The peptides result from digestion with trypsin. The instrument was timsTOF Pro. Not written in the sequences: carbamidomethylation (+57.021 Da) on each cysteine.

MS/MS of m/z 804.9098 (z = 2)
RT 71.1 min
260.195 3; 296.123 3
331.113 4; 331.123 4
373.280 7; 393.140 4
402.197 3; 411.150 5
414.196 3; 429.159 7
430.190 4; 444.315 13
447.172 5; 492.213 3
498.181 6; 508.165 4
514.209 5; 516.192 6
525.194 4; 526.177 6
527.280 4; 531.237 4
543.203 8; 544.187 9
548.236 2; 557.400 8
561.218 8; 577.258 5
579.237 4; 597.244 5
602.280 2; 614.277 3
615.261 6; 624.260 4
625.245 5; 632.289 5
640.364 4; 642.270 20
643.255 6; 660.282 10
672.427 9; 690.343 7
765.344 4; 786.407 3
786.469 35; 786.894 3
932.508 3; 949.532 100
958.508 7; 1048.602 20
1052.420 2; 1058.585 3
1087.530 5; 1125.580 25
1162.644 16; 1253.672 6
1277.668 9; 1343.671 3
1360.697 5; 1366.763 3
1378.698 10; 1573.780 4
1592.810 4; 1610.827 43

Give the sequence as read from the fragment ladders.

A precursor at m/z 804.9098 with charge 2+ means a neutral mass of 1607.805 Da.

Beginning at water plus a proton (19.018), read the y ions from the C-terminus:
y2 260.195: +241.177 = perhaps K + L/I (order unknown)
y3 373.280: +113.085 = L/I
y4 444.315: +71.035 = A
y5 557.400: +113.085 = L/I
y6 672.427: +115.027 = D
y7 786.469: +114.042 = N
y8 949.532: +163.063 = Y
y9 1048.602: +99.070 = V
y10 1162.644: +114.042 = N
y11 1277.668: +115.024 = D
How far from the last y ion to MH+? 331.14 = a stretch of undetermined residues

b series, N-terminal residue first, counted from a proton (1.007):
b 447.172: +446.165 = a stretch of undetermined residues
b 561.218: +114.046 = N
b 660.282: +99.064 = V
b 1052.420: +392.138 = a stretch of undetermined residues

Together the steps give [gap 331.14]DNVYNDLAL[gap 241.177], with each open stretch written as its mass. Mass does not tell L from I, so L stands for either.

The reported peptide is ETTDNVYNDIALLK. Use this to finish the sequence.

The gap of 331.14 is ETT, calculated 331.138.
The gap of 241.177 is LK, calculated 241.179.
Its calculated mass is 1607.804 Da, and the precursor gives 1607.805.

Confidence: 99%
Ions assigned:
- 949.532: y8
- 786.469: y7
- 1048.602: y9
- 642.270: b6-H2O
- 1162.644: y10
- 444.315: y4
- 660.282: b6
- 544.187: b5-NH3
- 672.427: y6
- 1277.668: y11
- 561.218: b5
- 543.203: b5-H2O
- 557.400: y5
- 429.159: b4-H2O
- 373.280: y3
- 643.255: b6-NH3
- 447.172: b4
- 632.289: a6
- 1360.697: y12-H2O
- 331.123: int. TDN
- 393.140: int. YND
- 430.190: int. TDNV
- 932.508: y8-NH3
- 414.196: int. NDIA
- 260.195: y2
- 1052.420: b9